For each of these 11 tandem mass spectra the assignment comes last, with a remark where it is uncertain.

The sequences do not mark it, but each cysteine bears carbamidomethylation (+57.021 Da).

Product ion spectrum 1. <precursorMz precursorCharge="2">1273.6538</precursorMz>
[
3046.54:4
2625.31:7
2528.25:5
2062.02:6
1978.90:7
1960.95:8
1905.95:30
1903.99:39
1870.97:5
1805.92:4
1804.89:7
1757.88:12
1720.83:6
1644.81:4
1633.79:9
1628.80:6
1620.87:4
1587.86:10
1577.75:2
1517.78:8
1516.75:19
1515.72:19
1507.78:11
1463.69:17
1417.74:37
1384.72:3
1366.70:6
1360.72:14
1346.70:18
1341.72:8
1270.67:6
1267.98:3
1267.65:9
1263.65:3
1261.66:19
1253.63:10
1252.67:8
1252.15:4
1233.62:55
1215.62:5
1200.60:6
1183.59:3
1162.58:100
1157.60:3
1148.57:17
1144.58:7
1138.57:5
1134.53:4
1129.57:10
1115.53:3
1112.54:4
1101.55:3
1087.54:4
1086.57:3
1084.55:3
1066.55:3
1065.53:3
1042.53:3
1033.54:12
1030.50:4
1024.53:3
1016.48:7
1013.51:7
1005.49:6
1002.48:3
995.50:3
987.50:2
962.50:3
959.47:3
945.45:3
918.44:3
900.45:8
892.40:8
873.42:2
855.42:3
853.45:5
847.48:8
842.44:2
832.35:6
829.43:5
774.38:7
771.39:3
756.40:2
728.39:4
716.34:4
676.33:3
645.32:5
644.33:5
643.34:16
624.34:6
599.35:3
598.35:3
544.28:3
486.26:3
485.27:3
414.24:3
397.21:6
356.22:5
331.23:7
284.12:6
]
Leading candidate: K[Carbamyl]ELAGVTGCAVAIAPPDMYLDLAK
Certainty: fairly confident
Bond coverage: 13 of 23 | Source protein: Triosephosphate isomerase (tpiA, Q9Z6B9) | Species: Enterobacter cloacae
Peak identities:
* 1162.58 = y(10)
* 1233.62 = y(11)
* 1417.74 = y(13)
* 1905.95 = y(18)
* 1346.70 = y(12)
* 1129.57 = b(11)
* 1587.86 = y(15)
* 1144.58 = y(10)-H2O
* 1804.89 = y(17)
* 331.23 = y(3)
* 1366.70 = b(14)-H2O
* 1200.60 = b(12)
* 284.12 = b(2)-NH3
* 397.21 = b(3)-NH3
* 624.34 = b(6)-NH3
* 2062.02 = y(20)
* 853.45 = y(7)
* 1215.62 = y(11)-H2O
* 1030.50 = b(10)
* 1112.54 = b(11)-NH3
* 1042.53 = b(20)-NH3^2
* 1065.53 = y(9)
* 1183.59 = b(12)-NH3
* 959.47 = b(9)
* 414.24 = b(3)
* 485.27 = b(4)
* 1384.72 = b(14)

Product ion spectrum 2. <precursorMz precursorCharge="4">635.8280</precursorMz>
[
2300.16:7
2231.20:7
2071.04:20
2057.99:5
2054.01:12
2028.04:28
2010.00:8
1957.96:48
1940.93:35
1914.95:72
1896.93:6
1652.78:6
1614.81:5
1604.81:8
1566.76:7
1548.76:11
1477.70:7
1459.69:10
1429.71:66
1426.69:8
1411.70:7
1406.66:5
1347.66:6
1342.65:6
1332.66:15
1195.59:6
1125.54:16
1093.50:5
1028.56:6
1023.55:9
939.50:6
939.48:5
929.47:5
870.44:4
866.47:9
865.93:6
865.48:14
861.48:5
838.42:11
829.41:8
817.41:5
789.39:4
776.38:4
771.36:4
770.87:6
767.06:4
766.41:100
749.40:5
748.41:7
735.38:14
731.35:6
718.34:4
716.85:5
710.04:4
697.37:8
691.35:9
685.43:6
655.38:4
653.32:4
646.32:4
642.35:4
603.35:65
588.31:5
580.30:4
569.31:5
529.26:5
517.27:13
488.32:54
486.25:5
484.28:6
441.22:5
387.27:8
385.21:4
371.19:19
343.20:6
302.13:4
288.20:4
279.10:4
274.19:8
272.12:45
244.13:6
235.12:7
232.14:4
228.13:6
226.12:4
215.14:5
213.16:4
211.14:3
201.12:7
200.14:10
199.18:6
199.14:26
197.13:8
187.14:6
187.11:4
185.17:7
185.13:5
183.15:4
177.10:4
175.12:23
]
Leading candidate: not identified

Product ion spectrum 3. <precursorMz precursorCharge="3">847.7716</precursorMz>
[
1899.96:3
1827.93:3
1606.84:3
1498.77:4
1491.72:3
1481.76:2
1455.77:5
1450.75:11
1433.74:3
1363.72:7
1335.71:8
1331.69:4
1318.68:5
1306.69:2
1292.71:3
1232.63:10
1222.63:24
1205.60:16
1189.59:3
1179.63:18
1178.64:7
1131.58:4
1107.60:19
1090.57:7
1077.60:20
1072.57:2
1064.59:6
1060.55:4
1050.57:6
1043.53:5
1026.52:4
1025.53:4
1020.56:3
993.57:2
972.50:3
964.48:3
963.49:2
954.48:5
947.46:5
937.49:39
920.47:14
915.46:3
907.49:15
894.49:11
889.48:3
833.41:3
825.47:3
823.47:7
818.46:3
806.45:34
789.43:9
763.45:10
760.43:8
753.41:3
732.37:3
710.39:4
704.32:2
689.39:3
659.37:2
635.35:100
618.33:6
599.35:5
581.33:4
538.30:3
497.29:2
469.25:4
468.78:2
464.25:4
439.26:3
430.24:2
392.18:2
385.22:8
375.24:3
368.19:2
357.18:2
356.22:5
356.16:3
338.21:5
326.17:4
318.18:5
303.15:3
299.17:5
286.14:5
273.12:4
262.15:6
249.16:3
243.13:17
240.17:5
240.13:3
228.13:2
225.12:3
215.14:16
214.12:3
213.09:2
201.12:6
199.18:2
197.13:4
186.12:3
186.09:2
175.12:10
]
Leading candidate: ELLSGVATNSAYLDGLMK[Carbamyl]PYLSR
Certainty: fairly confident
Bond coverage: 16 of 22 | Source protein: Transcription antitermination protein NusB (nusB, A0A6S5JRH4) | Species: Enterobacter cloacae
Peak identities:
* 635.35 = y(5)
* 937.49 = y(7)
* 806.45 = y(6)
* 1222.63 = y(10)
* 1107.60 = y(9)
* 243.13 = b(2)
* 215.14 = a(2)
* 1205.60 = y(10)-NH3
* 920.47 = y(7)-NH3
* 175.12 = y(1)
* 789.43 = y(6)-NH3
* 1335.71 = y(11)
* 1090.57 = y(9)-NH3
* 1050.57 = y(8)
* 262.15 = y(2)
* 201.12 = internal LS
* 338.21 = b(3)-H2O
* 599.35 = b(6)
* 286.14 = internal LDG
* 356.22 = b(3)
* 1043.53 = b(11)
* 318.18 = y(5)^2
* 1318.68 = y(11)-NH3
* 1026.52 = b(11)-NH3
* 1498.77 = y(12)
* 469.25 = y(7)^2
* 273.12 = internal NSA
* 581.33 = b(6)-H2O
* 1131.58 = b(21)-H2O^2
* 1025.53 = b(11)-H2O
* 972.50 = b(10)
* 303.15 = internal MK[Carbamyl]
* 538.30 = y(4)
* 375.24 = y(3)
* 753.41 = b(8)-H2O
* 225.12 = b(2)-H2O
* 1491.72 = b(15)
* 1481.76 = y(12)-NH3
* 228.13 = internal GVA
* 392.18 = internal YLD

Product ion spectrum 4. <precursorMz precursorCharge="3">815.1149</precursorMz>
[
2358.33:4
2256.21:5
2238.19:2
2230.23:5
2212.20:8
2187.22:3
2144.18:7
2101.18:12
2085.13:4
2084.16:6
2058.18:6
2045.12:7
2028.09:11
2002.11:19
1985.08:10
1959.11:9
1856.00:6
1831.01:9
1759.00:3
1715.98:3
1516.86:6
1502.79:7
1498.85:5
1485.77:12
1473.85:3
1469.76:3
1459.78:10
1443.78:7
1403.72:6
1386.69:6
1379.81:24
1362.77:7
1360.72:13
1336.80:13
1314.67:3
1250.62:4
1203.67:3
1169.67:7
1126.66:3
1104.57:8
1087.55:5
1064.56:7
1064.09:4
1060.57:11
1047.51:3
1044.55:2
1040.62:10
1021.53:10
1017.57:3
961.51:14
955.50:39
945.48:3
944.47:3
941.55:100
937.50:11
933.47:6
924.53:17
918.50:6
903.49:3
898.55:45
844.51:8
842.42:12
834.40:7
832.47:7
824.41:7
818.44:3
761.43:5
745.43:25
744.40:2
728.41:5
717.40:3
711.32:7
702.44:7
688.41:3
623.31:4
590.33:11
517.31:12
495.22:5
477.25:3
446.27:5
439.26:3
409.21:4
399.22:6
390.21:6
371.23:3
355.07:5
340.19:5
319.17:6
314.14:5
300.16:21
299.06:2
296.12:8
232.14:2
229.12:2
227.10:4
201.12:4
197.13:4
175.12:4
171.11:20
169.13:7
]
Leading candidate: unassigned

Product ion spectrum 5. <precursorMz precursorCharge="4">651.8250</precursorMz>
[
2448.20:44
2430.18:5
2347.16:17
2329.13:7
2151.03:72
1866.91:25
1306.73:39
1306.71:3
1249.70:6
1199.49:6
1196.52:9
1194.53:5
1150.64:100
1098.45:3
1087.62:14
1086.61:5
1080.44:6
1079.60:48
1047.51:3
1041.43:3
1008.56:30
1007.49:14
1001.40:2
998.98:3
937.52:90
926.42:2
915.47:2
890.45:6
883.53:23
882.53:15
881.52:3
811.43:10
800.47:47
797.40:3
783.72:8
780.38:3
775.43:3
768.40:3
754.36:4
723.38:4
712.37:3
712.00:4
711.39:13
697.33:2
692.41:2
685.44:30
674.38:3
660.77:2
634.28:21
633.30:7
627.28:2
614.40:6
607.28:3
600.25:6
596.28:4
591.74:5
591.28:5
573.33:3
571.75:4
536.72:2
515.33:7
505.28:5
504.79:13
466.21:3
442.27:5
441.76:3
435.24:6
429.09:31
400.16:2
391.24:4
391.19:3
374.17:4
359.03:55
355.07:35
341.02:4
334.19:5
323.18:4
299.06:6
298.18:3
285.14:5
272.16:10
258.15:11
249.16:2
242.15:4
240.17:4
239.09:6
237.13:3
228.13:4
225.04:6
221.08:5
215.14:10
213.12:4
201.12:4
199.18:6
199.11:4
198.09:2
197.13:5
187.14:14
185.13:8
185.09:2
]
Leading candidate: GVTPVHFDS[Formyl]TNDGVAAAHDAVNLLR
Certainty: tentative
Not ruled out: GVTPVHFDST[Formyl]NDGVAAAHDAVNLLR - tentative
Same sequence; the site is what is uncertain.
Peak identities under the best match:
* 1150.64 = y(11)
* 937.52 = y(8)
* 2151.03 = y(20)
* 1079.60 = y(10)
* 800.47 = y(7)
* 2448.20 = y(23)
* 1306.73 = y(13)
* 685.44 = y(6)
* 1008.56 = y(9)
* 1866.91 = y(18)
* 2347.16 = y(22)
* 1007.49 = y(19)^2
* 504.79 = y(9)^2
* 711.39 = y(14)^2
* 258.15 = b(3)
* 515.33 = y(4)
* 2329.13 = y(22)-H2O
* 1249.70 = y(12)
* 614.40 = y(5)
* 435.24 = internal TPVH
* 2430.18 = b(24)
* 285.14 = internal HF
* 334.19 = internal PVH
* 197.13 = internal PV
* 242.15 = internal VAA
* 201.12 = internal VT
* 199.11 = internal TP
* 228.13 = internal NL
* 596.28 = internal PVHFD
* 298.18 = internal VTP
* 237.13 = internal VH
* 768.40 = y(15)^2
* 998.98 = y(19)-NH3^2
* 400.16 = internal HFD
* 697.33 = b(21)^3

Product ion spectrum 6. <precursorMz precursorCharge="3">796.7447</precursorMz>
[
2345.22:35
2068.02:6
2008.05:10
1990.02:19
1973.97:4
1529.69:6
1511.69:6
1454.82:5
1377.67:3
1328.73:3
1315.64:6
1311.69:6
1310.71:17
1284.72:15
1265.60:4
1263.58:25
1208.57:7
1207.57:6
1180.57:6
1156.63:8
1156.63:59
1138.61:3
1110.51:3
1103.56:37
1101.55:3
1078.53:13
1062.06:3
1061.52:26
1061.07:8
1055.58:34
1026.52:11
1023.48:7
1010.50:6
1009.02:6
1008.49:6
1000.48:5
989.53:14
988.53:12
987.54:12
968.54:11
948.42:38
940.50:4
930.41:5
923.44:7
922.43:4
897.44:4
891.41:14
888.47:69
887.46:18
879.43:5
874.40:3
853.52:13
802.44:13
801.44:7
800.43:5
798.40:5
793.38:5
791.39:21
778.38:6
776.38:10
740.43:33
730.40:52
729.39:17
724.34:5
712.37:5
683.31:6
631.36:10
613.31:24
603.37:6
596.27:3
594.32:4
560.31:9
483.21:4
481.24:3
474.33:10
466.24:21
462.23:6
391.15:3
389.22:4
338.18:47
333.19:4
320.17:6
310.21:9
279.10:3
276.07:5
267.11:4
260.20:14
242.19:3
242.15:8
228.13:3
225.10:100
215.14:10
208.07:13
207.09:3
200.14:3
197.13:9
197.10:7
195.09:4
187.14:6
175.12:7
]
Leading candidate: SHIQFYDGIK[Carbamyl]TSDIHETIIK
Certainty: fairly confident
Bond coverage: 16 of 19
Peak identities:
* 225.10 = b(2)
* 888.47 = y(15)^2
* 1156.63 = y(10)
* 338.18 = b(3)
* 948.42 = b(8)
* 1055.58 = y(9)
* 740.43 = y(6)
* 1061.52 = b(9)
* 613.31 = b(5)
* 466.24 = b(4)
* 1310.71 = y(11)-NH3
* 260.20 = y(2)
* 853.52 = y(7)
* 968.54 = y(8)
* 776.38 = b(6)
* 215.14 = internal TI
* 474.33 = y(4)
* 197.13 = internal TI-H2O
* 242.15 = internal IQ
* 197.10 = a(2)
* 603.37 = y(5)
* 187.14 = y(3)^2
* 1315.64 = b(11)-H2O
* 320.17 = b(3)-H2O
* 1008.49 = b(17)^2
* 930.41 = b(8)-H2O
* 267.11 = internal HE
* 389.22 = internal IQF
* 207.09 = b(2)-H2O
* 1138.61 = y(10)-H2O
* 242.19 = y(2)-H2O
* 481.24 = internal IHET
* 279.10 = internal YD

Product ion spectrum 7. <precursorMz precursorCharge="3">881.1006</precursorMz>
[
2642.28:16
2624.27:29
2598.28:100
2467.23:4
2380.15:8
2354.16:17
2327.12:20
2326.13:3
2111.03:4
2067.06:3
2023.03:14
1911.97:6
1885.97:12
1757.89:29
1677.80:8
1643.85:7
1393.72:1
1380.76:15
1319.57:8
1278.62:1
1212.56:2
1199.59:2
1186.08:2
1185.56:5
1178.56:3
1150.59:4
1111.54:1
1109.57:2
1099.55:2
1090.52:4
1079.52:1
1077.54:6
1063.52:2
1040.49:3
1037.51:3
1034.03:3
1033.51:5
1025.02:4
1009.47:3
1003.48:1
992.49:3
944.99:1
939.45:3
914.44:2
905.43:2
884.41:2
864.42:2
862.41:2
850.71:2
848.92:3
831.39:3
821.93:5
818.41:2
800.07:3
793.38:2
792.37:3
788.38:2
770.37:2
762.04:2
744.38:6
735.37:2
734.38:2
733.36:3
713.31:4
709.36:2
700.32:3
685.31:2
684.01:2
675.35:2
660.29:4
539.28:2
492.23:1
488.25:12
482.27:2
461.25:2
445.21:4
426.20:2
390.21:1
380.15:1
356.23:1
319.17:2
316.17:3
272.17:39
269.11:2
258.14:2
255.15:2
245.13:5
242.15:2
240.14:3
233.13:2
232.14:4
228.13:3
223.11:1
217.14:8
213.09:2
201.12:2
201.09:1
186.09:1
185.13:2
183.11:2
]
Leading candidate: MIAEMHK[Carbamyl]DFDALNILRPDSEPR
Certainty: fairly confident
Bond coverage: 10 of 21 | Source protein: Cysteine--tRNA ligase (cysS, A0A7H8UJT9) | Species: Enterobacter cloacae
Peak identities:
* 272.17 = y(2)
* 1757.89 = y(15)
* 1380.76 = y(12)
* 488.25 = y(4)
* 217.14 = a(2)
* 2380.15 = y(20)-NH3
* 1077.54 = b(18)^2
* 1911.97 = y(16)-NH3
* 245.13 = b(2)
* 821.93 = y(14)^2
* 1185.56 = b(20)^2
* 445.21 = b(4)
* 713.31 = b(6)
* 1025.02 = y(17)-NH3^2
* 316.17 = b(3)
* 2326.13 = y(19)
* 700.32 = y(6)
* 255.15 = y(2)-NH3
* 884.41 = b(7)
* 685.31 = a(6)

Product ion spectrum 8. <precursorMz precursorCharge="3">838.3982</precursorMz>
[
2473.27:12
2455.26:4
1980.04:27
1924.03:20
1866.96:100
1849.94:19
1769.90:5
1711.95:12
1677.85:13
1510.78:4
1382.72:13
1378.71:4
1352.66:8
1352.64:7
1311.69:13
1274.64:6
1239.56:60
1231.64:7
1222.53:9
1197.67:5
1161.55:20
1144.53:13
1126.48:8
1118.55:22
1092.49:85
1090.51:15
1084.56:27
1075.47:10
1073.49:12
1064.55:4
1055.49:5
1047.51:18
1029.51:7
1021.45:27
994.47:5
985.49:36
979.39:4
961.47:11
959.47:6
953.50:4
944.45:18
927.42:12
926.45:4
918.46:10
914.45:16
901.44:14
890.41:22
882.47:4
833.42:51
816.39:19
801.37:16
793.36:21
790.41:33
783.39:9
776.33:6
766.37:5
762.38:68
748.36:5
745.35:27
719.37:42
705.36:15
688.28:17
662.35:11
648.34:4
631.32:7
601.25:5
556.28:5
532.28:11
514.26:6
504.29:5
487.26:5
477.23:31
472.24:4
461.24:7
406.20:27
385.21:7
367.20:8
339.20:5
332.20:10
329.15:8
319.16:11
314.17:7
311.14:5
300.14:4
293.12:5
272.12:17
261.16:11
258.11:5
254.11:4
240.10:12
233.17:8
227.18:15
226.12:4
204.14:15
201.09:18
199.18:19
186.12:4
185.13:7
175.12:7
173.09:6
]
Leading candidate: LLYECNPMAFLAEQAGGK[Carbamyl]ASDGK
Certainty: fairly confident
Bond coverage: 17 of 22
Peak identities:
* 1092.49 = b(9)
* 762.38 = y(8)
* 1239.56 = b(10)
* 833.42 = y(9)
* 477.23 = y(5)
* 745.35 = y(8)-NH3
* 406.20 = y(4)
* 1021.45 = b(8)
* 890.41 = b(7)
* 793.36 = b(6)
* 1161.55 = y(12)
* 816.39 = y(9)-NH3
* 199.18 = a(2)
* 201.09 = internal AE
* 944.45 = y(10)-NH3
* 227.18 = b(2)
* 705.36 = y(7)
* 1090.51 = y(11)
* 204.14 = y(2)
* 1144.53 = y(12)-NH3
* 1073.49 = y(11)-NH3
* 240.10 = internal EQ-H2O
* 961.47 = y(10)
* 261.16 = internal FL
* 319.16 = y(3)
* 1075.47 = b(9)-NH3
* 332.20 = internal AFL
* 1222.53 = b(10)-NH3
* 233.17 = internal FL-CO
* 329.15 = internal AEQ
* 185.13 = internal LA
* 314.17 = internal LAE
* 461.24 = internal FLAE
* 1352.64 = b(11)
* 173.09 = internal AE-CO
* 776.33 = b(6)-NH3
* 1274.64 = y(13)
* 311.14 = internal AEQ-H2O
* 258.11 = internal EQ
* 293.12 = internal YE
* 186.12 = y(2)-H2O
* 300.14 = internal PMA
* 472.24 = y(10)-H2O^2
* 648.34 = y(6)

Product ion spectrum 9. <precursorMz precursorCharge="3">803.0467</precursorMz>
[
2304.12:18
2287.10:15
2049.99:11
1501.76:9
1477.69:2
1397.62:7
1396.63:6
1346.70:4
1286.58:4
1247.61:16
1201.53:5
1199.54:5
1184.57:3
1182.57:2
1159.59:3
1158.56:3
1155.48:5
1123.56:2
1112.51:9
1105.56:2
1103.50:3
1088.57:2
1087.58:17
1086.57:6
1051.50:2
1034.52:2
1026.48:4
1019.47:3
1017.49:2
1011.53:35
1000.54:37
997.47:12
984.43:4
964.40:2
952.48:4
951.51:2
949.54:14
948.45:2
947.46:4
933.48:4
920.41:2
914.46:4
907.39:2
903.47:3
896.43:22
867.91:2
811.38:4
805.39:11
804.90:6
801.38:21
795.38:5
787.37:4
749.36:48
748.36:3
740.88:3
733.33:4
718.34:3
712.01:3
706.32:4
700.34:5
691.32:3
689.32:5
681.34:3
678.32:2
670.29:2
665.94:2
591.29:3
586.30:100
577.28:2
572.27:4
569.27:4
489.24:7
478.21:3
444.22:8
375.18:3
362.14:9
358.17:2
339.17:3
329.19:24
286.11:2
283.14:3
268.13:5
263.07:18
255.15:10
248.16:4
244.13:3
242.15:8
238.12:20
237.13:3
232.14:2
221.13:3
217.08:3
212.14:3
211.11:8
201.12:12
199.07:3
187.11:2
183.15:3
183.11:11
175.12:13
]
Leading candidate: LQPDHQVEYDGNPLTQQN[Deamidated]GPR
Certainty: confident
Bond coverage: 12 of 20 | Source protein: Pseudouridine synthase (rsuA, A0A7H8UF50) | Species: Enterobacter cloacae
Peak identities:
* 1011.53 = y(9)
* 329.19 = y(3)
* 801.38 = y(7)
* 175.12 = y(1)
* 255.15 = y(2)-NH3
* 242.15 = b(2)
* 444.22 = y(4)
* 1396.63 = b(12)
* 700.34 = y(6)
* 914.46 = y(8)
* 947.46 = b(8)
* 572.27 = y(5)
* 591.29 = b(5)
* 1182.57 = y(11)

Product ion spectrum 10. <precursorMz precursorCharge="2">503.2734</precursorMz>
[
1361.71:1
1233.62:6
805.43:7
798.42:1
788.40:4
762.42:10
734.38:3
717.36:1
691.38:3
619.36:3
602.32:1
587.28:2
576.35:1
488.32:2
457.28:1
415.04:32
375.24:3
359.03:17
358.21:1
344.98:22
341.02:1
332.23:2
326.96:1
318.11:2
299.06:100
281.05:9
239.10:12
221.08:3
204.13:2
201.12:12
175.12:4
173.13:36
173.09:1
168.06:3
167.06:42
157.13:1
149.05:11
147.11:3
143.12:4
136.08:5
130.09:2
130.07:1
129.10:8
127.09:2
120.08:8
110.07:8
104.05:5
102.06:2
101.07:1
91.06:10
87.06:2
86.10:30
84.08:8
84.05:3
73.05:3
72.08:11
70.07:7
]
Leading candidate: SLADMIK[Carbamyl]GK
Certainty: leaning
Peak identities:
* 173.13 = a(2)
* 86.10 = immonium L/I
* 201.12 = b(2)
* 129.10 = y(1)-H2O
* 84.08 = immonium K-NH3
* 805.43 = y(7)
* 104.05 = immonium M
* 788.40 = y(7)-NH3
* 375.24 = y(3)
* 147.11 = y(1)
* 734.38 = y(6)
* 619.36 = y(5)
* 204.13 = y(2)
* 488.32 = y(4)
* 318.11 = internal ADM
* 130.09 = y(1)-NH3
* 717.36 = y(6)-NH3
* 358.21 = y(3)-NH3

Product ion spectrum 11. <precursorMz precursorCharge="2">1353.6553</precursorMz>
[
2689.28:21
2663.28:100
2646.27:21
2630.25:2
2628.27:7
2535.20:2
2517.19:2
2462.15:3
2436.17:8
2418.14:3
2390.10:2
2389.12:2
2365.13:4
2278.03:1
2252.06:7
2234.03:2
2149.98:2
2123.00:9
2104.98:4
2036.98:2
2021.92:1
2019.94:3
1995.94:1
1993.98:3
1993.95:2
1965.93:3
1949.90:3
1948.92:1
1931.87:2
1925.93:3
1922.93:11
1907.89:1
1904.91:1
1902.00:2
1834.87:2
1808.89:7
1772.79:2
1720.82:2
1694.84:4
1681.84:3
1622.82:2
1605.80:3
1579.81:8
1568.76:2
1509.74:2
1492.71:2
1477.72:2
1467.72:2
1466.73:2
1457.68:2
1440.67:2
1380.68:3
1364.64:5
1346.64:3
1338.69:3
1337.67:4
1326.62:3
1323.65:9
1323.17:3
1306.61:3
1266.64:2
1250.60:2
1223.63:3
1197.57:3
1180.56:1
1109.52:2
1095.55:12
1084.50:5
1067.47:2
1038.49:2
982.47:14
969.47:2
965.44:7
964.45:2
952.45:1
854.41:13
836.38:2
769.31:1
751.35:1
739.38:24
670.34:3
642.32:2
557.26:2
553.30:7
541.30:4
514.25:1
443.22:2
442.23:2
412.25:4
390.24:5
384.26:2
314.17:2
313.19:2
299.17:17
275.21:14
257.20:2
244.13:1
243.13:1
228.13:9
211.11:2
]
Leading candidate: VQALEEANNDLENK[Carbamyl]IQDWYDKK
Certainty: fairly confident
Bond coverage: 18 of 21 | Source protein: Keratin, type I cytoskeletal 9 (KRT9, P35527) | Species: Homo sapiens
Peak identities:
* 739.38 = y(5)
* 299.17 = b(3)
* 275.21 = y(2)
* 982.47 = y(7)
* 854.41 = y(6)
* 1095.55 = y(8)
* 228.13 = b(2)
* 553.30 = y(4)
* 965.44 = y(7)-NH3
* 1084.50 = b(10)
* 390.24 = y(3)
* 412.25 = b(4)
* 541.30 = b(5)
* 670.34 = b(6)
* 2462.15 = y(20)-NH3
* 1965.93 = y(15)
* 1380.68 = y(10)
* 2019.94 = y(16)-NH3
* 1326.62 = b(12)
* 1197.57 = b(11)
* 1605.80 = y(12)-NH3
* 1949.90 = b(17)-H2O
* 1622.82 = y(12)
* 443.22 = internal ALEE
* 1492.71 = y(11)-NH3
* 1720.82 = y(13)-NH3
* 969.47 = b(9)
* 384.26 = a(4)
* 1509.74 = y(11)
* 1067.47 = b(10)-NH3
* 2036.98 = y(16)
* 442.23 = internal QALE
* 1440.67 = b(13)
* 314.17 = internal ALE
* 1266.64 = y(9)
* 964.45 = y(7)-H2O
* 211.11 = b(2)-NH3
* 257.20 = y(2)-H2O
* 313.19 = internal QAL
* 1180.56 = b(11)-NH3
* 1948.92 = y(15)-NH3
* 952.45 = b(9)-NH3
* 2278.03 = y(18)-NH3

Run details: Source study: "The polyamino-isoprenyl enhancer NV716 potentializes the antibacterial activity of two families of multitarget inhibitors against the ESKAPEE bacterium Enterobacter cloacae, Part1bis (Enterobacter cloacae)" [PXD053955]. Sample origin: Enterobacter cloacae. The study tests whether the membrane-permeabilizing enhancer NV716 lets oxadiazolone (OX) and cyclipostin/cyclophostin (CyC) inhibitors act on Enterobacter cloacae. It identifies their protein targets by click-chemistry activity-based protein profiling. Cultures were treated with alkyne probes iBPyneOX or CyC32yne plus NV716, or DMSO plus NV716 as the control. Biotin-clicked proteins were enriched on streptavidin and compared by label-free quantification. The peptides come from proteins digested with trypsin. Instrument for these spectra: Q Exactive Plus. Fragment m/z values are singly charged equivalents where a charge could be assigned, and as recorded otherwise.